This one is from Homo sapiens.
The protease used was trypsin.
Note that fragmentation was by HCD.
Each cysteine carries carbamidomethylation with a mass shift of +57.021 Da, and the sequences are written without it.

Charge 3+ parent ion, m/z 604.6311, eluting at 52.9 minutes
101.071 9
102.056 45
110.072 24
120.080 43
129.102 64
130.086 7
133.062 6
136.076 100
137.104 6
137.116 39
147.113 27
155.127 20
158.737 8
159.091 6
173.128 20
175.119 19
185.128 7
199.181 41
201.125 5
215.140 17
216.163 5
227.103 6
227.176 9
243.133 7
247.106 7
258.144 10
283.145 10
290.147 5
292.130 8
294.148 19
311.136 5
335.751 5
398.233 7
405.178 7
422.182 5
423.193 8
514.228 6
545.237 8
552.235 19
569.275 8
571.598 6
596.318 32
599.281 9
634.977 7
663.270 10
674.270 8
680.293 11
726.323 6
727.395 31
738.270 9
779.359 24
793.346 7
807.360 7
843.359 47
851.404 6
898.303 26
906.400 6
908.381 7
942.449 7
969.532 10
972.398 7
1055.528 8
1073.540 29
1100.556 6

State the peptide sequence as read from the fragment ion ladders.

The uncharged mass of the precursor at m/z 604.6311 (3+) is 1810.871 Da.

With water plus a proton (19.018) as the starting point, the y ladder from the C-terminus reads:
y1 147.113: +128.095 = K
y2 294.148: +147.035 = M(+15.99)
y3 423.193: +129.045 = E
y4 552.235: +129.042 = E
y5 680.293: +128.058 = Q
y6 843.359: +163.066 = Y
y7 972.398: +129.039 = E
The gap from the last y ion to the whole peptide (MH+) is 839.48, which corresponds to a stretch of undetermined residues

b ladder as read from the N-terminus, with a proton (1.007) as the base:
b2 227.176: +226.169 = perhaps L/I + L/I
b(n) 727.395: +500.219 = a stretch of undetermined residues
b(n) 969.532: +242.137 = a gap consistent with E + L/I, or K + N

The complement of y 972.398 lies 113.09 from b 727.395: L/I

These singly charged ions give only part of the sequence: <226.169><500.219>LEYQEEM(+15.99)K. I and L are not distinguished.

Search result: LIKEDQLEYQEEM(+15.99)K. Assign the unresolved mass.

- LI: calculated 226.168, observed 226.169
- KEDQ: calculated 500.223, observed 500.219
Total: 1810.866 Da calculated, 1810.871 Da from the precursor.

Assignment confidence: 0.99
Fragment ions: 101.07 -> Imm-Q; 102.06 -> Imm-E; 129.10 -> y1-H2O; 130.09 -> y1-NH3; 136.08 -> Imm-Y; 147.11 -> y1; 199.18 -> a2; 227.18 -> b2; 294.15 -> y2; 405.18 -> y3-H2O; 422.18 -> y6^2+; 423.19 -> y3; 552.24 -> y4; 663.27 -> y5-NH3; 680.29 -> y5; 727.40 -> b6; 779.36 -> y6-CH4SO; 793.35 -> y12^2+; 843.36 -> y6; 969.53 -> b8; 972.40 -> y7